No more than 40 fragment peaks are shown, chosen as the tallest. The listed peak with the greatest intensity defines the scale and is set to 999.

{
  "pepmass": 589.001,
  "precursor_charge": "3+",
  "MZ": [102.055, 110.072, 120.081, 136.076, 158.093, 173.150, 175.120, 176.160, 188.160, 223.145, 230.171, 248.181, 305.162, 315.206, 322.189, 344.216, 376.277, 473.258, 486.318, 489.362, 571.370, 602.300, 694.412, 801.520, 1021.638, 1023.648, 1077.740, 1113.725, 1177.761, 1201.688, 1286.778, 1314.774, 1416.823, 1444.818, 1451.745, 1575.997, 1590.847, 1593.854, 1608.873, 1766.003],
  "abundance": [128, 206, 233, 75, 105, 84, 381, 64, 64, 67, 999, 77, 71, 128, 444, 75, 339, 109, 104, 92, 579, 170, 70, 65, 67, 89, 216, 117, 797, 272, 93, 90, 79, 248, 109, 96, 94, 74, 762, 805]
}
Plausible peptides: {"(tmt)-NEEIEK(tmt)LEFR": "99%"}
PTMs: a TMT 6/10/11-plex tag on the N-terminus and a TMT 6/10/11-plex tag on K6 | Molecular formula: C73[13C]8H131N17[15N]2O24 | Calculated mass: 1763.9823 Da | Explained intensity: 36% | Bonds covered: 7 of 9 | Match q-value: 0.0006 | Protein match: A-kinase anchor protein 9 (AKAP9, Q99996) | Protein positions: 2143-2152 | Species: Homo sapiens
Matched peaks: y1 = 175.120, y2 = 322.189, b1 = 344.216, b2 = 473.258, b3 = 602.300, b6 = 1201.688, b7 = 1314.774, y1-17 = 158.093, y2-17 = 305.162, a7 = 1286.778, E immonium = 102.055, F immonium = 120.081, whole tag = 230.171

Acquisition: The sample was prepared from Homo sapiens. Sample details: strain: iPSC line with NKX2-1 GFP and SFTPC tdTomato reporters; material: iPSC-derived alveolar epithelial type 2 cells; genotype: doxycycline-inducible KRAS G12D in AAVS1; extract: whole proteome; tmt mix: doxycycline vs vehicle. Proteins were digested with trypsin. The experiment used Q Exactive HF-X as its mass spectrometer. These are deconvoluted peaks, so an ion of higher charge, the precursor included, can appear at its 1+ m/z.